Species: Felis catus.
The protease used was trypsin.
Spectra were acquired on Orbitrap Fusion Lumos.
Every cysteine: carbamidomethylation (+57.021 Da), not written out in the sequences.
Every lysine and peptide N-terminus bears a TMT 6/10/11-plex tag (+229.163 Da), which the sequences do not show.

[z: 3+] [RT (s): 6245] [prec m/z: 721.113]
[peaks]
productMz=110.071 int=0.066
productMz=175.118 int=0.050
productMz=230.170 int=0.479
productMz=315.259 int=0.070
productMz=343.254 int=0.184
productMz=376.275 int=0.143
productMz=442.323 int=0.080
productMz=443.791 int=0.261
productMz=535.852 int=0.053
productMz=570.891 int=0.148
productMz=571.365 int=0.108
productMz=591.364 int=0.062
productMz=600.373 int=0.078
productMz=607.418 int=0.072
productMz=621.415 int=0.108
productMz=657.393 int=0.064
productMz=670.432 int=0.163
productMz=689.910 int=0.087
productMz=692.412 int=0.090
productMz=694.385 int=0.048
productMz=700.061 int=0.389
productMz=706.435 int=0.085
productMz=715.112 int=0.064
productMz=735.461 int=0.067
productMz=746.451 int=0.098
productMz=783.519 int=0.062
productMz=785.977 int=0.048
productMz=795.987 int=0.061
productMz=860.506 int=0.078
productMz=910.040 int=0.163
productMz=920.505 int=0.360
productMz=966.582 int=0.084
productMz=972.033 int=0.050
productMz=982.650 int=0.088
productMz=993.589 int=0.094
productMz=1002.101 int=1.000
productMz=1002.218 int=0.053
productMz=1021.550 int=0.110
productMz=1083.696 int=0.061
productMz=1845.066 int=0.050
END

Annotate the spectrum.
376.275 y1 +K, 591.364 y3 +SQ, 692.412 y4 +T, 920.505 y6 +PM, 1021.550 y7 +T, 689.910 y8++ +K, 746.451 y9++ +I, 795.987 y10++ +V, 860.506 y11++ +E, 910.040 y12++ +V, 343.254 b1 +L, 442.323 b2 +V, 571.365 b3 +E, 670.432 b4 +V, 783.519 b5 +I, 570.891 b6++ +K, 621.415 b7++ +T, 735.461 b9++ +PM, 315.259 a1, 715.112 precursor-H2O+++, 230.170 tag ion

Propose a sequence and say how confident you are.
1. LVEVIKTPMTSQK 99%